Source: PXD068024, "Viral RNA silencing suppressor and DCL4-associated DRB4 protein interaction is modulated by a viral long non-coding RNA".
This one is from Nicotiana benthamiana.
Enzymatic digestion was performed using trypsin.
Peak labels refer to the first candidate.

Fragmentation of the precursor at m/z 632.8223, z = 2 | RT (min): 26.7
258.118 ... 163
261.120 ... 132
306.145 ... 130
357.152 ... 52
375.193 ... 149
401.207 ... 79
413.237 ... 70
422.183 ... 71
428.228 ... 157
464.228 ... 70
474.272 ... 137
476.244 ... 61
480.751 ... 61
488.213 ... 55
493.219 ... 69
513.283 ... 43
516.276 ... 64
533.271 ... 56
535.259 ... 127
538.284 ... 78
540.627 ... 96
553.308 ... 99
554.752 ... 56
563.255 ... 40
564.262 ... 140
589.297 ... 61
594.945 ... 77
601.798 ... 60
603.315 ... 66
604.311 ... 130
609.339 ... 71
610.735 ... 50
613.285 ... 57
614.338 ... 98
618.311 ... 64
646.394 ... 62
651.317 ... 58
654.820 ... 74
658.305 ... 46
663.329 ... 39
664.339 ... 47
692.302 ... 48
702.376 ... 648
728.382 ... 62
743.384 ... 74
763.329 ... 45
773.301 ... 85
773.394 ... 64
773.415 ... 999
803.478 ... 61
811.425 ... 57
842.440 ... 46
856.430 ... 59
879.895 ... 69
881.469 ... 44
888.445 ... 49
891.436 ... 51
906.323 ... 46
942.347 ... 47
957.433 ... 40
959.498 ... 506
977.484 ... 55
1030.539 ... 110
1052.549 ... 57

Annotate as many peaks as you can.
y3 375.193
y4 474.272
y5 603.315
y6 702.376
y7 773.415
y8 959.498
y9 1030.539
b3 306.145
b5 563.255
internal AWAV 428.228

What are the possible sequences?
YAAWAVEVAER [0.99]

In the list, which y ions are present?
y3, y4, y5, y6, y7, y8 and y9.

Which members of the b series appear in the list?
b3 and b5.